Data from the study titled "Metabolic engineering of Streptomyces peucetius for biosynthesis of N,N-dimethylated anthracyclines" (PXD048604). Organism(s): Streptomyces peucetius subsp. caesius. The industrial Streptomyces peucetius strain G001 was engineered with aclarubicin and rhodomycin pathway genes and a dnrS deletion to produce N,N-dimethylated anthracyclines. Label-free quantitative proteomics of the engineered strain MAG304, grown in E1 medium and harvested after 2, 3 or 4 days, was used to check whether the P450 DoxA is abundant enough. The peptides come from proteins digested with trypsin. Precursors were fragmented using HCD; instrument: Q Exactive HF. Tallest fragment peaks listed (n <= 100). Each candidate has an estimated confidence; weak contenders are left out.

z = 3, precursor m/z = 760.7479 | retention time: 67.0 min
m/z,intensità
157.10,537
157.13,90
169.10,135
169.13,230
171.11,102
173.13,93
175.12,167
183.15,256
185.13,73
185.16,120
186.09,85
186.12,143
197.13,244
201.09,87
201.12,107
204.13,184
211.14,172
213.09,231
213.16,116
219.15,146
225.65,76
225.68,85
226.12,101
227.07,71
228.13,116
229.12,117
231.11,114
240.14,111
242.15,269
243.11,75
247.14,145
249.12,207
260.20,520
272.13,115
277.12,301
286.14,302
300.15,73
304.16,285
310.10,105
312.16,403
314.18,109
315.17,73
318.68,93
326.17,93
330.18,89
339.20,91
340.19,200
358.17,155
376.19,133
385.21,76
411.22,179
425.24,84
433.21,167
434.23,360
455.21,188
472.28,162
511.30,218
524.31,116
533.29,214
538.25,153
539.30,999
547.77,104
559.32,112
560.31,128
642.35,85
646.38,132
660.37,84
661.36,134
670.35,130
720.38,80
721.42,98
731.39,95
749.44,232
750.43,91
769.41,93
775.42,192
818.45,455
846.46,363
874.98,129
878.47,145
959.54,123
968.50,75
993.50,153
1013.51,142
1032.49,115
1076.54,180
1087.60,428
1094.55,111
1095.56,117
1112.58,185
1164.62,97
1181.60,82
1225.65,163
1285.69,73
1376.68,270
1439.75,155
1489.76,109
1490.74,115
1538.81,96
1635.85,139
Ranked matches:
- RDPAVPIEDTVGALAELVTEGK, probability 0.90
Chemical formula: C99H166N26O35
Monoisotopic mass: 2279.2009 Da
Precursor error: +9.2 ppm
Intensity explained: 31%
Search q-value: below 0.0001
Precursor neutral mass: 2279.222 Da
Residues the ladder does not order: R1-D2, P3-V5, G12-A13, T19-E20, G21-K22
Identified fragments:
y2	204.13
y4	434.23
y5	533.29
y6	646.38
y7	775.42
y8	846.46
y9	959.54
y11	1087.60
b2	272.13
b5	539.30
b6^2+	318.68
b7	749.44
b8	878.47
b9	993.50
b10	1094.55
b10^2+	547.77
y2-H2O	186.12
y3-H2O	315.17
b10-H2O	1076.54
internal VGA	228.13
internal GAL	242.15
internal PIE	340.19
internal PIED	455.21
b10 isotope	1095.56